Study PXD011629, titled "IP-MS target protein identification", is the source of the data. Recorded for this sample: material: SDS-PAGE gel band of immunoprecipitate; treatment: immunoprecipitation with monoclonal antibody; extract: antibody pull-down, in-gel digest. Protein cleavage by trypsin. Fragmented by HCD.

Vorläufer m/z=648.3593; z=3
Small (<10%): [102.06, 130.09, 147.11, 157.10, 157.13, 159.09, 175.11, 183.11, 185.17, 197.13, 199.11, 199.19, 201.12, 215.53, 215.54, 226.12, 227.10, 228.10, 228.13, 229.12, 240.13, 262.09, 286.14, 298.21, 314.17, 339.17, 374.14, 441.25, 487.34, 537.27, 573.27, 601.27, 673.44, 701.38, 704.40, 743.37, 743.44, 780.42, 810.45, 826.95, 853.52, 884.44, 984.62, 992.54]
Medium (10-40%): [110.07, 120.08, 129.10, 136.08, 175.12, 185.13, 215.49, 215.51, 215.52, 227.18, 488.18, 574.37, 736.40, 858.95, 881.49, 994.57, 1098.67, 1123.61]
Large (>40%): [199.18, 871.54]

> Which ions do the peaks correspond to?
102.06 (E immonium); 129.10 (y1-H2O); 130.09 (y1-NH3); 147.11 (y1); 157.13 (int IA-CO); 183.11 (int TV-H2O); 185.13 (int IA); 199.11 (int PT); 199.18 (a2); 201.12 (int TV); 227.10 (int PE); 227.18 (b2); 228.13 (int NL); 262.09 (int M(+15.99)N); 298.21 (b3); 374.14 (int PEM(+15.99)); 487.34 (y4); 488.18 (int PEM(+15.99)N); 574.37 (y5); 601.27 (int PEM(+15.99)NL); 673.44 (y6); 704.40 (y13-CH4SO²⁺); 736.40 (y13²⁺); 826.95 (y16-CH4SO²⁺); 853.52 (y8-H2O); 858.95 (y16²⁺); 871.54 (y8); 984.62 (y9); 1098.67 (y10)

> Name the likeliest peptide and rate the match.
IIASSPEM(+15.99)NLPTVSALRK
Confidence: 0.99

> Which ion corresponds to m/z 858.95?
m/z 858.95 is due to y16²⁺, that is, the last 16 residues (ASSPEMNLPTVSALRK), charge 2+.